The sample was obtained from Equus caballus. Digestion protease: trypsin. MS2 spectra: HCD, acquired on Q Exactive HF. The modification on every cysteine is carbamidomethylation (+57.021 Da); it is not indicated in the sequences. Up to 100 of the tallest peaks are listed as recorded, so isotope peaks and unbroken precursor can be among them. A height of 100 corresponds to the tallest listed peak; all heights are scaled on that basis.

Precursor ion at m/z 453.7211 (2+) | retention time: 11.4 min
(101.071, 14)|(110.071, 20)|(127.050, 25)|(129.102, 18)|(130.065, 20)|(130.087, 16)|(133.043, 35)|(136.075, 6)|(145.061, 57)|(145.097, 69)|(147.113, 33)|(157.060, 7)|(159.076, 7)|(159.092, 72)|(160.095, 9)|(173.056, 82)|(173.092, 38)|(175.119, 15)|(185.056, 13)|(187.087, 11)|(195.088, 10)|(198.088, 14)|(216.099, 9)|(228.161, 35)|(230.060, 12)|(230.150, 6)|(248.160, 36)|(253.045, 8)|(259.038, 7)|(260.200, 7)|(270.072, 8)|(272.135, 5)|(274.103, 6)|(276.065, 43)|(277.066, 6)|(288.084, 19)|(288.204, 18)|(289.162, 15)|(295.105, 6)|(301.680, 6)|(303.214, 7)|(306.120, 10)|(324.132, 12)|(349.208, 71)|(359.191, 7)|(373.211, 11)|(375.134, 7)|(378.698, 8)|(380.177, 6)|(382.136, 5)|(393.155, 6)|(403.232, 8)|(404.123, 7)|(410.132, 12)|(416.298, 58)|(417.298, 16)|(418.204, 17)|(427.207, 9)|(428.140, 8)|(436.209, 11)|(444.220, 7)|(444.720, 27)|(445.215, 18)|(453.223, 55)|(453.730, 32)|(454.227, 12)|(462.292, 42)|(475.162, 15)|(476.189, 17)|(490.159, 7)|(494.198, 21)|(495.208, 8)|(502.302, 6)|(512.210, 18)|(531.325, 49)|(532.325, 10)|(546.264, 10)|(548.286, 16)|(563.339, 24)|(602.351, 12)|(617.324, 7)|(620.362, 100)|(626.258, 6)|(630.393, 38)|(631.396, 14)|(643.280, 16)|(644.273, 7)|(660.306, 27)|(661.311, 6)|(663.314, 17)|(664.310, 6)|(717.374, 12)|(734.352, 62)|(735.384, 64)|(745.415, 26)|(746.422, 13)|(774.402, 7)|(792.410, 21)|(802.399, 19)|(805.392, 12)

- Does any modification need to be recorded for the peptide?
  No, there is none to report.

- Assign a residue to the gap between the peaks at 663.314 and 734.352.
  gap=71.038; residue=alanine (A); residue mass=71.037

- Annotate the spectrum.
  y1 (147.113) | y2 (260.200) | y5 (548.286) | y6 (663.314) | y7 (734.352) | y8 (805.392) | b2 (173.092) | y1-H2O (129.102) | y1-NH3 (130.087) | a2 (145.097) | p-H2O^2+ (444.720) | imm C(cam) (133.043)

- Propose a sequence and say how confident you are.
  {"TAADCGAIK": "99%"}
Further peaks fit a co-eluting peptide: DGDGTITTK, 2+, precursor 454.22. Ions: b2 (173.056) | y2 (248.160) | b3 (288.084) | y3 (349.208) | y4 (462.292) | y5 (563.339) | y6 (620.362) | y7 (735.384) | y8 (792.410)